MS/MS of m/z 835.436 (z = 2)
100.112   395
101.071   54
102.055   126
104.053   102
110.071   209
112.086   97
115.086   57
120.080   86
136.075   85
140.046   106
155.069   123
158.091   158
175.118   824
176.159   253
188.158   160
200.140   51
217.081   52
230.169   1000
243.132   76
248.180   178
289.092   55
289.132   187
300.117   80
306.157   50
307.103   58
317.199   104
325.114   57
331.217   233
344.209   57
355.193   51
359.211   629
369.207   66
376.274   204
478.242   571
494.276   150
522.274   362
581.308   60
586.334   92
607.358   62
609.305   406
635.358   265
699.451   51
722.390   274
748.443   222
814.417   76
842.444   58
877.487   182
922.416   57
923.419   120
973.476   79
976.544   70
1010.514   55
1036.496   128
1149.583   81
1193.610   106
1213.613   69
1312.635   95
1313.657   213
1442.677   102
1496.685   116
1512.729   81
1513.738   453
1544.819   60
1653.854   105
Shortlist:
* (tmt)-EYIIEVTDTAMR | 99%
Modified residues: a TMT 6/10/11-plex tag on the N-terminus
Molecular formula: C70[13C]4H121N16[15N]O24S
Theoretical neutral mass: 1668.8596 Da
Backbone bonds with an ion: 9 of 11
From protein: Uncharacterized protein (NEMVEDRAFT_v1g110232, A7S9R2)
Location: 296-307
Assignments: 230.169 -> cleaved tag, 175.118 -> y1, 359.211 -> b1, 478.242 -> y4, 522.274 -> b2, 635.358 -> b3, 331.217 -> a1, 748.443 -> b4, 289.132 -> y2-17, 877.487 -> b5, 158.091 -> y1-17, 494.276 -> a2, 102.055 -> Imm-E, 104.053 -> Imm-M, 112.086 -> Imm-R-17, 136.075 -> Imm-Y, 976.544 -> b6, 607.358 -> a3, 922.416 -> y8, 306.157 -> y2

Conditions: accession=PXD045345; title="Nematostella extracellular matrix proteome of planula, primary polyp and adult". The biological source of the sample is Nematostella vectensis. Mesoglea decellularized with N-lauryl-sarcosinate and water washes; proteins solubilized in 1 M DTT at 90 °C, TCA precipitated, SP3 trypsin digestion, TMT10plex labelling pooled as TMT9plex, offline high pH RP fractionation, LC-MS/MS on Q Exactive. Conditions of this sample: material: decellularized mesoglea (extracellular matrix). Proteolysis was carried out with trypsin. The spectra were recorded on Q Exactive.